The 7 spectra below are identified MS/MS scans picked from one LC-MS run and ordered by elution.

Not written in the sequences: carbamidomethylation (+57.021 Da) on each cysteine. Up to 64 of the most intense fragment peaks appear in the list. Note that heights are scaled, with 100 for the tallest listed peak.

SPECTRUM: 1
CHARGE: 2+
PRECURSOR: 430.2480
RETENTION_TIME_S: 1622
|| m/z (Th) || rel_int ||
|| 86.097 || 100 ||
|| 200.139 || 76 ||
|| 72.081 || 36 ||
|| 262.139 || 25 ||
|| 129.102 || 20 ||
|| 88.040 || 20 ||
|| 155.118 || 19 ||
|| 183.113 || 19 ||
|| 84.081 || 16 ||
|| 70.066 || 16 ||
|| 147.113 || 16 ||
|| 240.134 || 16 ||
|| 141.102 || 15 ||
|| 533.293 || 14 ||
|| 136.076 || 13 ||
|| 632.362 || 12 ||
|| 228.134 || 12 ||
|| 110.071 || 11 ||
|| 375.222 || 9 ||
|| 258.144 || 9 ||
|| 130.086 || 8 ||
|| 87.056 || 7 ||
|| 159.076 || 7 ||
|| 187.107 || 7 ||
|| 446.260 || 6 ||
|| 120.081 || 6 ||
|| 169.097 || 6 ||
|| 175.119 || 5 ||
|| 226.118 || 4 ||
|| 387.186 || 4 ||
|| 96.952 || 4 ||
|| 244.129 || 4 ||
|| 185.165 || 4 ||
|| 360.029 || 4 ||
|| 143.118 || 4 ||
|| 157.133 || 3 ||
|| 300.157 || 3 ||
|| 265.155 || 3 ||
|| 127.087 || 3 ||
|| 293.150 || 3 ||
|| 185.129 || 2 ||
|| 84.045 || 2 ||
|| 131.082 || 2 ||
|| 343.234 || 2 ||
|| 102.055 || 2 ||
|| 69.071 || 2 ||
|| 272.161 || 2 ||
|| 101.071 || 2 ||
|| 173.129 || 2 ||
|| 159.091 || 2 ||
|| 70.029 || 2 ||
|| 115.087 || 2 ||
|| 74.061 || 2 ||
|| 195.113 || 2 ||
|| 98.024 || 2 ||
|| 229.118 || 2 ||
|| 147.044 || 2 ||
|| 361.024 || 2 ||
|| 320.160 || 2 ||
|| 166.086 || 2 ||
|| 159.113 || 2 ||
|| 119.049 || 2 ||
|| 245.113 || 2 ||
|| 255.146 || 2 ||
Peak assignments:
- immonium L/I, 86.10
- a2, 200.14
- immonium V, 72.08
- y2, 262.14
- y1-H2O, 129.10
- immonium D, 88.04
- immonium K-NH3, 84.08
- y1, 147.11
- y5, 533.29
- y6, 632.36
- b2, 228.13
- y3, 375.22
- y5-H2O²⁺, 258.14
- y1-NH3, 130.09
- a1, 87.06
- int SA, 159.08
- int VS, 187.11
- y4, 446.26
- int VS-H2O, 169.10
- int SALD, 387.19
- y2-H2O, 244.13
- int AL-CO, 157.13
- int ALD, 300.16
- int AL, 185.13
- int SA-CO, 131.08
- int SAL, 272.16
- int LD, 229.12
- int VS-CO, 159.11
- y2-NH3, 245.11
Plausible peptides:
1. NIVSALDK (0.99)
Measured neutral mass: 858.481 Da

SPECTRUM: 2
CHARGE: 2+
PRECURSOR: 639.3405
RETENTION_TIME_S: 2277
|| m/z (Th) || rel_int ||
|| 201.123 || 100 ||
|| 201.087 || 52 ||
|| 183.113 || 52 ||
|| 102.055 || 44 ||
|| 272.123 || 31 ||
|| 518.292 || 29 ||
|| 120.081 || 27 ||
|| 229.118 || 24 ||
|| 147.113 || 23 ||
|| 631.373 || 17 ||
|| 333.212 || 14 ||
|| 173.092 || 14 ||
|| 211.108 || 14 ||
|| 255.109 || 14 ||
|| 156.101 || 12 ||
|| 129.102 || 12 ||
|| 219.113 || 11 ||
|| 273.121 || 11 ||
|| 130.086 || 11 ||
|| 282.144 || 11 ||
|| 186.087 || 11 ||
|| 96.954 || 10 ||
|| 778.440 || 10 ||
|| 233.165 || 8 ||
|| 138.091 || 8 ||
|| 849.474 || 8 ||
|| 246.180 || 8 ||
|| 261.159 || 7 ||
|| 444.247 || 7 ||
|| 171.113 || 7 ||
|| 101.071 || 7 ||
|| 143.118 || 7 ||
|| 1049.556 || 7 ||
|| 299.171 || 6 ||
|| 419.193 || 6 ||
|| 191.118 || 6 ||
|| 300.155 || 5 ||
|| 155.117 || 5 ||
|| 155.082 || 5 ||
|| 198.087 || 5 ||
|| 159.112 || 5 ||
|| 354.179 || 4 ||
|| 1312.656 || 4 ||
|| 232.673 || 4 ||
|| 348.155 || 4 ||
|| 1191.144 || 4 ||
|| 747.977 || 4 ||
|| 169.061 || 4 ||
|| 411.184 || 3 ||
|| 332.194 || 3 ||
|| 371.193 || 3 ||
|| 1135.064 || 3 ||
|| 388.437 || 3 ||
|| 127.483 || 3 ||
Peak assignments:
- a2, 201.12
- int AE, 201.09
- a1, 102.06
- int AEA, 272.12
- y5, 518.29
- immonium F, 120.08
- b2, 229.12
- y1, 147.11
- y6, 631.37
- y3, 333.21
- int AE-CO, 173.09
- b2-H2O, 211.11
- int GQS-H2O, 255.11
- y1-H2O, 129.10
- int AF, 219.11
- int GQS, 273.12
- y1-NH3, 130.09
- b3-H2O, 282.14
- int GQ, 186.09
- y7, 778.44
- int FL-CO, 233.17
- y8, 849.47
- y2, 246.18
- int FL, 261.16
- y4-NH3, 444.25
- int VA, 171.11
- immonium Q, 101.07
- int VA-CO, 143.12
- y10, 1049.56
- int LGQ, 299.17
- int AEAF, 419.19
- int AF-CO, 191.12
- b3, 300.16
- int EAF, 348.16
- b4-H2O, 411.18
- int AFL, 332.19
- int VAEA, 371.19
Plausible peptides:
1. EVAEAFLGQSVK (0.99)
Measured neutral mass: 1276.666 Da

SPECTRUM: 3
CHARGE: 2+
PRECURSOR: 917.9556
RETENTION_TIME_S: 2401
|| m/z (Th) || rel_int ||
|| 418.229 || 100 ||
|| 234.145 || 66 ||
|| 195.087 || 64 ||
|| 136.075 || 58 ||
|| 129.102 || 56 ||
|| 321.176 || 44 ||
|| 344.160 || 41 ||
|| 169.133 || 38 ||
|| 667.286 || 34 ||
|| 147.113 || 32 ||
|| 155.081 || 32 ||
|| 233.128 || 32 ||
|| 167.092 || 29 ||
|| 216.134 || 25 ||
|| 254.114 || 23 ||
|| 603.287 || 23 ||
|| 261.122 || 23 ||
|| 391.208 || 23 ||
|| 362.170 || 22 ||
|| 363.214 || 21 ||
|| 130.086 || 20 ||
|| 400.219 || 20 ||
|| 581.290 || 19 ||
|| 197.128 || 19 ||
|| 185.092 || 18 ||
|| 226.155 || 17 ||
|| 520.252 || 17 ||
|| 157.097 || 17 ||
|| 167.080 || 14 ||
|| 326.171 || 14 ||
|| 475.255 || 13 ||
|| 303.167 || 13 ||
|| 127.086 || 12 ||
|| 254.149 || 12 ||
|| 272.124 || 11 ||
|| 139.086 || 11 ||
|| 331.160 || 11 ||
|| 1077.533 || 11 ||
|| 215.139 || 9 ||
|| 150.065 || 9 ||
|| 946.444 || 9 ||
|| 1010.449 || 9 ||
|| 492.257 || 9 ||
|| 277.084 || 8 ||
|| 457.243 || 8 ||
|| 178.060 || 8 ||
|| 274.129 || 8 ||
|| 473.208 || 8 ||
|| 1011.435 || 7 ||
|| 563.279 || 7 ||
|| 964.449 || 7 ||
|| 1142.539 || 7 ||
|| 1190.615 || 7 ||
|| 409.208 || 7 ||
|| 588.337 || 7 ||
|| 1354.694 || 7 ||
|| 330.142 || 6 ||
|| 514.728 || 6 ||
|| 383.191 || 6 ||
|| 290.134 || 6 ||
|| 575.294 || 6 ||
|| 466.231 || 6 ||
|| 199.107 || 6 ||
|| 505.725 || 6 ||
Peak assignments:
- y4, 418.23
- y2, 234.15
- b2, 195.09
- immonium Y, 136.08
- y1-H2O, 129.10
- y3, 321.18
- int PYT-H2O, 344.16
- int PV-CO, 169.13
- b6, 667.29
- y1, 147.11
- int GP, 155.08
- int PY-CO, 233.13
- a2, 167.09
- y2-H2O, 216.13
- int PSS-H2O, 254.11
- b6-CH4SO, 603.29
- int PY, 261.12
- b4, 391.21
- int PYT, 362.17
- a4, 363.21
- y1-NH3, 130.09
- y4-H2O, 400.22
- y5, 581.29
- int PV, 197.13
- int PS, 185.09
- b5, 520.25
- int PS-CO, 157.10
- int PS-H2O, 167.08
- int PVE, 326.17
- int PYTL, 475.26
- y3-H2O, 303.17
- int GP-CO, 127.09
- int GPV, 254.15
- int PSS, 272.12
- b10-CH4SO, 1077.53
- int TL, 215.14
- a5, 492.26
- int EM[+15.9949], 277.08
- b3-H2O, 274.13
- int PVEM[+15.9949], 473.21
- y5-H2O, 563.28
- b9-CH4SO, 964.45
- b11-CH4SO, 1190.62
- int PYTLL, 588.34
- b9²⁺, 514.73
- int GPVE, 383.19
- b9-H2O²⁺, 505.73
Plausible peptides:
1. HGPVEM[+15.9949]PYTLLYPSSK (0.99)
Measured neutral mass: 1833.897 Da

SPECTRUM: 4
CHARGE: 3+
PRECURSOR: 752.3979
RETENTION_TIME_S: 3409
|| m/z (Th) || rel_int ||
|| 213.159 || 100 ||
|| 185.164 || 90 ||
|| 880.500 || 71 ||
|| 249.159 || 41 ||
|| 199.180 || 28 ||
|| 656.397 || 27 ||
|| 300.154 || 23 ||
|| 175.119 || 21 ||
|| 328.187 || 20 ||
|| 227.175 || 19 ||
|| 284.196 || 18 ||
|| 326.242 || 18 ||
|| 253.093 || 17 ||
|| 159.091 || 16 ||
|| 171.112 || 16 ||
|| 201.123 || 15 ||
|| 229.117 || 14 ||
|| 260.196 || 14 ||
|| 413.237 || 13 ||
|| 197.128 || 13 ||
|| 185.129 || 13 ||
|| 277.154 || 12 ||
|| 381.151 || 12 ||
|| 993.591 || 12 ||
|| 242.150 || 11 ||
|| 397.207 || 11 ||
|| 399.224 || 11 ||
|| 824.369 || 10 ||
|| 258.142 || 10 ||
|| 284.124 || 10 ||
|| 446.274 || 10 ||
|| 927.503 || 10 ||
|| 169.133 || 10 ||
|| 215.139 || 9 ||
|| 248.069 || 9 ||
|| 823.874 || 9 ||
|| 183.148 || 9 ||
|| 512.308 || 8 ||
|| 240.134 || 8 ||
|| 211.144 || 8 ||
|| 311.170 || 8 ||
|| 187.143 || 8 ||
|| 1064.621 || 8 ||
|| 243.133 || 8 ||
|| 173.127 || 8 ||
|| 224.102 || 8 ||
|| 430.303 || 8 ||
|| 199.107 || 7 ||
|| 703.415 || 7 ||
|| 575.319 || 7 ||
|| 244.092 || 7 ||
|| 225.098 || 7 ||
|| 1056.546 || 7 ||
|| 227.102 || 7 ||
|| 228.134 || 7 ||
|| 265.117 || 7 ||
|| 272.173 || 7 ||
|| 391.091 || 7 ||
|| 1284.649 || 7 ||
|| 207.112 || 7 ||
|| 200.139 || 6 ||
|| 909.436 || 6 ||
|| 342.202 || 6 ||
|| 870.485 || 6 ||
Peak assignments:
- b2, 213.16
- a2, 185.16
- int LLG, 284.20
- b3, 326.24
- immonium W, 159.09
- y2, 260.20
- y13²⁺ M+1, 824.37
- int GLS, 258.14
- y3, 446.27
- y7, 927.50
- y13²⁺, 823.87
- int GLS-H2O, 240.13
- y5, 703.42
- y4, 575.32
- y8, 1056.55
- int CDD, 391.09
- y10, 1284.65
Plausible peptides:
1. VLLLGLSCDDLESHKEWIK (0.99)
Measured neutral mass: 2254.172 Da

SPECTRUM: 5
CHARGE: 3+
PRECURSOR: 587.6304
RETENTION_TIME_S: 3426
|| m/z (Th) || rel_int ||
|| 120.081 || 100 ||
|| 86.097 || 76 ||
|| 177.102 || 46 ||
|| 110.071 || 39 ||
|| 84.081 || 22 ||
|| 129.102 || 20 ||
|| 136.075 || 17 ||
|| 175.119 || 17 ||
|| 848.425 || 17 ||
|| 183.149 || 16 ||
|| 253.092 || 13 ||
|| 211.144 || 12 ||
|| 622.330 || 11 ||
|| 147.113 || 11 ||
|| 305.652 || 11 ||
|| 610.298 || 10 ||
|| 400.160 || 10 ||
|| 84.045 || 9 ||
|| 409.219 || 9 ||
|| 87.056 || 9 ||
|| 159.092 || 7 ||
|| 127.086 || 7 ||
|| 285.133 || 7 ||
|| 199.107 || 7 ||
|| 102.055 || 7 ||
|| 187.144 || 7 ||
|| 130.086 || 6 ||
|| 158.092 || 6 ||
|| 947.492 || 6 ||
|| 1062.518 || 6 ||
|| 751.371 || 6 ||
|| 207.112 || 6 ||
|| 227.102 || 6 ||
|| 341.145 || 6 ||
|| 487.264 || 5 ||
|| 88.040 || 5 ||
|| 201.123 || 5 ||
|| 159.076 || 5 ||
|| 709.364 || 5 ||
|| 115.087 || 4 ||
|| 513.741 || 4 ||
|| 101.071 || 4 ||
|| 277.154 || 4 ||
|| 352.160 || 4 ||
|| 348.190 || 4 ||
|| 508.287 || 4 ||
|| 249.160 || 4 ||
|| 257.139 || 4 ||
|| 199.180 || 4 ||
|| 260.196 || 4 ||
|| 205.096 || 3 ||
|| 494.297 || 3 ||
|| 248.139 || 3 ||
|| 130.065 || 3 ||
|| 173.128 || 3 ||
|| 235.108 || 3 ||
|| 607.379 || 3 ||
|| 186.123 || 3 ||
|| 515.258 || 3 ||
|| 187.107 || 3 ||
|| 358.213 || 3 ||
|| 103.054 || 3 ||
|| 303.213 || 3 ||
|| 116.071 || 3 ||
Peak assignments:
- immonium F, 120.08
- immonium L/I, 86.10
- a2, 177.10
- immonium H, 110.07
- y1, 175.12
- y7, 848.43
- int PL-CO, 183.15
- int HD, 253.09
- int PL, 211.14
- y5, 622.33
- int PLFHD, 610.30
- int FHD, 400.16
- immonium E-H2O, 84.05
- y3, 409.22
- immonium N, 87.06
- int FH, 285.13
- int PE-CO, 199.11
- immonium E, 102.06
- y1-NH3, 158.09
- y8, 947.49
- y9, 1062.52
- y6, 751.37
- int SF-CO, 207.11
- int PE, 227.10
- int PEN, 341.15
- immonium D, 88.04
- int PLFHDV, 709.36
- int HDV, 352.16
- y4, 508.29
- int FH-CO, 257.14
- b2, 205.10
- int SF, 235.11
- int VS, 187.11
- int FPL, 358.21
Plausible peptides:
1. GFPLFHDVPENVSFR (0.99)
Measured neutral mass: 1759.869 Da

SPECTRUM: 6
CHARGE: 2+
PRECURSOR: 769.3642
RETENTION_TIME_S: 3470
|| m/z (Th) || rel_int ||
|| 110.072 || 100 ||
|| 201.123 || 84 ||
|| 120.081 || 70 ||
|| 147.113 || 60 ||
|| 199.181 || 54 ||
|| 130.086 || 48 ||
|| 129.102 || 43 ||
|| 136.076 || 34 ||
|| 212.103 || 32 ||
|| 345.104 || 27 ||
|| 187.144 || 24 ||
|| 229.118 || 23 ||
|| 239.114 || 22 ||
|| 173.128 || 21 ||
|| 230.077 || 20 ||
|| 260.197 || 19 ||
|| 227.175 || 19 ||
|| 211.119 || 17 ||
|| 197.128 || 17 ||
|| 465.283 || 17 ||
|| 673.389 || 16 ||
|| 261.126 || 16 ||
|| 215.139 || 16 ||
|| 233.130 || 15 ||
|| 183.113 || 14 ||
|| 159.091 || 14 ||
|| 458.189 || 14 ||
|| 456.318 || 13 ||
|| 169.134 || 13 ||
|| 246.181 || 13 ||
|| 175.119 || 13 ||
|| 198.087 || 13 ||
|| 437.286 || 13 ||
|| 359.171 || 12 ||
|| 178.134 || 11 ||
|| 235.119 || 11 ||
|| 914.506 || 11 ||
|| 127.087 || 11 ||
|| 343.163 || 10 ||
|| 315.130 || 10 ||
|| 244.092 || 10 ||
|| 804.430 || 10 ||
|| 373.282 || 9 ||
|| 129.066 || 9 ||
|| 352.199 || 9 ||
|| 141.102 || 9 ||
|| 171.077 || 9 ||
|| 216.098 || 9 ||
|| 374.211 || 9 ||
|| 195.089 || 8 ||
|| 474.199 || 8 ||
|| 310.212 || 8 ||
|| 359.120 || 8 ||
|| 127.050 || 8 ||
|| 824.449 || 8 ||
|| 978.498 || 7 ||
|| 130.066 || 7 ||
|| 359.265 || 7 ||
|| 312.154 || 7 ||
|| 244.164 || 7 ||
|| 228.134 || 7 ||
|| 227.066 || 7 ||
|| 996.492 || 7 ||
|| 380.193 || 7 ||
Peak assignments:
- a2, 201.12
- immonium F, 120.08
- y1, 147.11
- y1-NH3, 130.09
- y1-H2O, 129.10
- b2, 229.12
- y7, 673.39
- y2, 246.18
- int GGAE, 315.13
- y8, 804.43
- int QDD, 359.12
- y3, 359.27
Plausible peptides:
1. DLQDDFMGGAEIVK (0.90)
Measured neutral mass: 1536.714 Da

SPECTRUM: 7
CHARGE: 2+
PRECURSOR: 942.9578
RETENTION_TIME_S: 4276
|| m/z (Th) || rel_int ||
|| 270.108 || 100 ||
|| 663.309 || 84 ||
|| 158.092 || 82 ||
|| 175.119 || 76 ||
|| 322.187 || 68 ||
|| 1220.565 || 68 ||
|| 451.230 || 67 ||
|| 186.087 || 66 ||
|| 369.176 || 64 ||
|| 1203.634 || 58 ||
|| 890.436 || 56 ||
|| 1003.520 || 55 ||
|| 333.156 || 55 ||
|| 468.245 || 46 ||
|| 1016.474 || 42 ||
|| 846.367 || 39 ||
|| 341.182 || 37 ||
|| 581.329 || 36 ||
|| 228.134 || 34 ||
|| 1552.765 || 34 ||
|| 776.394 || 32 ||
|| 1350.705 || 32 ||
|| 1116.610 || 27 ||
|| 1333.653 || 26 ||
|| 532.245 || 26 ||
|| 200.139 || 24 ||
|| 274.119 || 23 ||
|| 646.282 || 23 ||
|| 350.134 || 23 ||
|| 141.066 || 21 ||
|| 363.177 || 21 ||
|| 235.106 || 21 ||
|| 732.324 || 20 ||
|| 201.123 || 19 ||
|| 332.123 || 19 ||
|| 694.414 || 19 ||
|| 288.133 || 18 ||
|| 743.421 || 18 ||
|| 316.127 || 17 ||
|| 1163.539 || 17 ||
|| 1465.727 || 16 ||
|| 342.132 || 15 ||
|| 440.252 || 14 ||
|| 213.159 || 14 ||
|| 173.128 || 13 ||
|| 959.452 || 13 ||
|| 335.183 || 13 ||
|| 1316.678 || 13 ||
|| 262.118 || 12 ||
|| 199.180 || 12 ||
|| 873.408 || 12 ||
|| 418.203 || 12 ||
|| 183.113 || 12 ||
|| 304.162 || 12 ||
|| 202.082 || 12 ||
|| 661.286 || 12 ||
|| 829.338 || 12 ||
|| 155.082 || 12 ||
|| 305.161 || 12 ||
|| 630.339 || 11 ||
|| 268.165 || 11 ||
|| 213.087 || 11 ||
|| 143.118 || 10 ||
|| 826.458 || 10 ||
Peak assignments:
- y5, 663.31
- a2, 158.09
- y1, 175.12
- y2, 322.19
- y3, 451.23
- b2, 186.09
- y10, 1203.63
- y7, 890.44
- y8, 1003.52
- b3, 333.16
- int LN, 228.13
- y13, 1552.77
- y6, 776.39
- y11, 1350.71
- y9, 1116.61
- int LN-CO, 200.14
- y5-NH3, 646.28
- int FSD, 350.13
- int FS, 235.11
- int FSD-H2O, 332.12
- b3-NH3, 316.13
- y12, 1465.73
- int PDE, 342.13
- y7-NH3, 873.41
- a3, 305.16
- int PD, 213.09
Plausible peptides:
1. NAFSDFSLLNLPDEFR (0.99)
Measured neutral mass: 1883.901 Da
Probably co-isolated: LSPGDVVIIPAGHPVAITASSNLNLLGFGINAENNER, 4+, precursor 943.25. Ions: b2 201.12, y2 304.16, y3 418.20, y4 532.25, y5 661.29, y6 732.32, y7 846.37, y8 959.45, y9 1016.47, y10 1163.54, y11 1220.57, y12 1333.65

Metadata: Proteins were proteolysed with trypsin. The fragmentation method was HCD.